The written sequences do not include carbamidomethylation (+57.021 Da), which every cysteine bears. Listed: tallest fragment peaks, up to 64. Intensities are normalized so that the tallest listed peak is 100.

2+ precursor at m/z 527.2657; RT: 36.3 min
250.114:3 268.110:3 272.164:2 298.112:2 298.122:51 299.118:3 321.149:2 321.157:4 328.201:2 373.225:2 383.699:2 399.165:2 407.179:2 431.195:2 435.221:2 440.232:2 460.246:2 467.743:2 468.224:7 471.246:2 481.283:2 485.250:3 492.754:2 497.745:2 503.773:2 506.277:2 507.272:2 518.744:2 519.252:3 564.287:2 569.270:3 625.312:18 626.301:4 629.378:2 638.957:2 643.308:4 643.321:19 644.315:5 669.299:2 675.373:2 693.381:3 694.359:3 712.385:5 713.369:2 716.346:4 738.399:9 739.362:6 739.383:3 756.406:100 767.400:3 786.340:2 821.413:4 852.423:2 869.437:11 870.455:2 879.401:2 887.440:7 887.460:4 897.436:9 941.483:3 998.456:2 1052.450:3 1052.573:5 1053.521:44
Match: S(-h2o)PMIGTFYR
Match probability: 90%
Alternatives: nothing close
Mods: dehydration on S1
Molecular formula: C49H72N12O12S
Calculated mass: 1052.5113 Da
Taxon: Chryseobacterium nematophagum
Neutral mass: 1052.517 Da
Annotated peaks: {"y3 +FYR": 485.250, "y5 +GT": 643.321, "y6 +I": 756.406, "y7 +M": 887.440, "y8^2 +P": 492.754, "b3 +S(-h2o)PM": 298.122, "b5 +IG": 468.224, "b6 +T": 569.270, "b7 +F": 716.346, "b8 +Y": 879.401, "y2-17": 321.157, "y5-18": 625.312, "y5-17": 626.301, "y6-18": 738.399, "y6-17": 739.383, "y7-18": 869.437, "y7-18^2": 435.221, "a5": 440.232, "prec-17^2": 518.744, "prec": 1053.521}

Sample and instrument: Source species: Chryseobacterium nematophagum. Conditions of this sample: material: culture supernatant (secreted proteins); time: overnight culture; extract: TCA precipitation. Protein cleavage by trypsin. The measurements were made on timsTOF HT.